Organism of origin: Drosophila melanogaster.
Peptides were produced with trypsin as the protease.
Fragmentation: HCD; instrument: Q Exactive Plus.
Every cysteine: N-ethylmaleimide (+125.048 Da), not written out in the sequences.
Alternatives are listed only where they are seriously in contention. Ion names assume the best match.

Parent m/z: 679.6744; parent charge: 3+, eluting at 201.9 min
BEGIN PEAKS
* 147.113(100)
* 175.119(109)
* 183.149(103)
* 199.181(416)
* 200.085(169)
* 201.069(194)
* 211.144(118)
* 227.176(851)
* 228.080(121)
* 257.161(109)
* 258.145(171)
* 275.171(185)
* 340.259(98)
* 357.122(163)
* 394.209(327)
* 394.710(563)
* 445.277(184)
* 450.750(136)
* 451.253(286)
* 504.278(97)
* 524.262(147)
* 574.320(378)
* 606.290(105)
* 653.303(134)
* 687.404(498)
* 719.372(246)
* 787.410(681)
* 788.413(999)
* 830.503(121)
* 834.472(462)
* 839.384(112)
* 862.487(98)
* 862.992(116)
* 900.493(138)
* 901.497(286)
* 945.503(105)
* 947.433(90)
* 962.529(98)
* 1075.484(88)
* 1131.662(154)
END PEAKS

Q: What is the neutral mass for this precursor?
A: The m/z less the proton mass (1.00728), all multiplied by 3, is 2036.001 Da.

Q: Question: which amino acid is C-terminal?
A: Lysine (K)

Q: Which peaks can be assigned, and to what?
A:
147.113: y1
257.161: y2-18
258.145: y2-17
275.171: y2
445.277: y4
574.320: y5
606.290: b5
687.404: y6
719.372: b6
834.472: y7
945.503: y8-17
947.433: b7
962.529: y8
1075.484: b8

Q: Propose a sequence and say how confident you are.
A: FKSQDICQQFLEAVQK
Conf.: 99%

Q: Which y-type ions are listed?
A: y1, y2, y4, y5, y6, y7 and y8.